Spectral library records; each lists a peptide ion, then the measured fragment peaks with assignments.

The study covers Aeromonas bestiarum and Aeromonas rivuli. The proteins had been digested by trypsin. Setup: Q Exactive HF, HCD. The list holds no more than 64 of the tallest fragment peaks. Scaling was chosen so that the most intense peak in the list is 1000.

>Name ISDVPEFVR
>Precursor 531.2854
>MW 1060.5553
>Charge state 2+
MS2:
120.082 : 169 "F immonium"
125.107 : 170
128.107 : 199
173.128 : 455 "a2"
175.119 : 711 "y1"
187.108 : 226
201.124 : 367 "b2"
205.147 : 142
227.102 : 243 "internal-PE"
243.828 : 124
298.140 : 564 "b3-H2O"
301.087 : 180
316.150 : 806 "b3"
387.223 : 202
407.454 : 124
421.255 : 156 "y3"
470.450 : 156
479.547 : 130
647.351 : 1000 "y5"
746.418 : 307 "y6"
836.361 : 175
861.450 : 167 "y7"
925.007 : 178
948.483 : 208 "y8"
951.391 : 162
Confidence: 0.99